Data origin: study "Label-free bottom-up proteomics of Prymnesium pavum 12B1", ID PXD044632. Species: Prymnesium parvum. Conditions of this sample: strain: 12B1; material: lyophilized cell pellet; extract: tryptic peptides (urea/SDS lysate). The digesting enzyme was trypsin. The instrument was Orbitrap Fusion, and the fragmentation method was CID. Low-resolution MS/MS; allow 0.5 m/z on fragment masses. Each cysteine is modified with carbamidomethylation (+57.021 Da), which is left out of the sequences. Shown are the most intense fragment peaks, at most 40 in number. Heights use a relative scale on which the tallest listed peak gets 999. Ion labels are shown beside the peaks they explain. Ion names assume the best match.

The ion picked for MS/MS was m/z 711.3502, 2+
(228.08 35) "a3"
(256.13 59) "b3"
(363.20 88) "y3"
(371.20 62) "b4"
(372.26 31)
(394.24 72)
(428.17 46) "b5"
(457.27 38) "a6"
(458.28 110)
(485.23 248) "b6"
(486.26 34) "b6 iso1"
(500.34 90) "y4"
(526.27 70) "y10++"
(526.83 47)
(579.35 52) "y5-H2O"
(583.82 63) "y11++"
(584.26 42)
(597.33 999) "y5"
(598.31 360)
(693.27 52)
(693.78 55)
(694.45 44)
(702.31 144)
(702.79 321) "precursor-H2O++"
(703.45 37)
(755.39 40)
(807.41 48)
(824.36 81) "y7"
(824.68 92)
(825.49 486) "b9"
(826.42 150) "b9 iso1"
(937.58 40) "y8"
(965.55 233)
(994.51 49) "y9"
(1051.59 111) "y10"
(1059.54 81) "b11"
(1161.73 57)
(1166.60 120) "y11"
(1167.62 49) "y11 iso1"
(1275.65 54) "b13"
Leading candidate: (+27.99)-GAVDGGLNIPHSEK
Reliability: 90%
Next best: -
Calculated mass: 1420.6947 Da; Source protein: Large ribosomal subunit protein uL18 C-terminal eukaryotes domain-containing protein (AB1Y20_023237, A0AB34JFM4); Protein positions: 164-177; Neutral mass: 1420.686 Da